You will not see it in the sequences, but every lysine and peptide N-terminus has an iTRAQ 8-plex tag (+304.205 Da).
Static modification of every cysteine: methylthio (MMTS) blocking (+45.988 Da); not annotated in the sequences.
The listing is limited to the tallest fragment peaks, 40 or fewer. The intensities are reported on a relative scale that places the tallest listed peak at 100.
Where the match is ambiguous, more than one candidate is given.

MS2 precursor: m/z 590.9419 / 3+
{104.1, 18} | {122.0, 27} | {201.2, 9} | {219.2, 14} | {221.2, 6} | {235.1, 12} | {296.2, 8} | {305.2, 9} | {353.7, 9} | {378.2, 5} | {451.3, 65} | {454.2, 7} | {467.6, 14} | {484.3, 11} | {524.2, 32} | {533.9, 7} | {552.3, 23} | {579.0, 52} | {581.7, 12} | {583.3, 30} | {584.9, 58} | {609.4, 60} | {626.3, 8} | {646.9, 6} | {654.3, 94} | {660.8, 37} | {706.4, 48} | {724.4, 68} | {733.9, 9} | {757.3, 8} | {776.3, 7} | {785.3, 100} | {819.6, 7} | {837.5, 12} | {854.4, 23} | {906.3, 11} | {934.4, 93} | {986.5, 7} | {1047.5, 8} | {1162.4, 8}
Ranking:
* CEAMCIDGTK - 0.99
Bonds covered: 9 of 9
Fragment annotation:
* 104.1 = immonium M
* 296.2 = y_3-H2O²⁺
* 305.2 = y_3²⁺
* 451.3 = y_1
* 454.2 = b_1
* 467.6 = b_5²⁺
* 524.2 = b_6²⁺
* 552.3 = y_2
* 581.7 = b_7²⁺
* 583.3 = b_2
* 584.9 = parent-H2O³⁺
* 609.4 = y_3
* 626.3 = a_3
* 654.3 = b_3
* 660.8 = b_9²⁺
* 706.4 = y_4-H2O
* 724.4 = y_4
* 757.3 = a_4
* 785.3 = b_4
* 819.6 = y_5-H2O
* 837.5 = y_5
* 906.3 = a_5
* 934.4 = b_5
* 986.5 = y_6
* 1047.5 = b_6
* 1162.4 = b_7

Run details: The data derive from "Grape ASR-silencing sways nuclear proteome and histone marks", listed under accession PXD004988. The sample is from Vitis vinifera. Sample details: strain: 41B embryogenic cell line; material: nuclei of embryogenic suspension cells; medium: half-strength MS medium with glycerol, maltose and naphthoxyacetic acid; extract: NaCl fraction (nucleosolic proteins); itraq mix: wild type (4 channels) and VvMSA-RNAi (4 channels). The protease here was trypsin. Measurements were performed with LTQ Orbitrap Velos as the instrument. Fragments were measured at unit resolution, so match them within 0.5 m/z.